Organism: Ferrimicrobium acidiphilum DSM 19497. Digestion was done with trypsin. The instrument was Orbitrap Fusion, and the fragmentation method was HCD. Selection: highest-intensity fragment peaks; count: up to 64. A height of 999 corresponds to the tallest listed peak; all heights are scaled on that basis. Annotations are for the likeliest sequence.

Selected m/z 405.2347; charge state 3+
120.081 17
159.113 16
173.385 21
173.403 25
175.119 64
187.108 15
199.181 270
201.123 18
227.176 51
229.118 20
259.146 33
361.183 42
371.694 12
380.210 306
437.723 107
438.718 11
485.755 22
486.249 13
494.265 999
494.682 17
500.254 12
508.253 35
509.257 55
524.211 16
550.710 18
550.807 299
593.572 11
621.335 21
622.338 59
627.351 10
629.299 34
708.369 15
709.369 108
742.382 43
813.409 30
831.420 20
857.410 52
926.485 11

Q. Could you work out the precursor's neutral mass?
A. M = (m/z − 1.00728) × 3 = 1212.682 Da.

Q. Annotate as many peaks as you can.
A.
175.119  y1
361.183  y3
259.146  y4++
380.210  y6++
437.723  y7++
494.265  y8++
550.807  y9++
227.176  b2
500.254  y4-NH3
629.299  y5-NH3
742.382  y6-NH3
371.694  y6-NH3++
857.410  y7-NH3
485.755  y8-NH3++
199.181  a2
201.123  int(LD-CO)
229.118  int(LD)

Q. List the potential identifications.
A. LILDIERGQ(deam)R (confidence 0.98)

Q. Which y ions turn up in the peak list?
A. y1, y3, y4, y6, y7, y8 and y9.

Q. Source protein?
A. Putative dihydroneopterin aldolase (folB, A0A0D8FUL9), residues 35 to 44.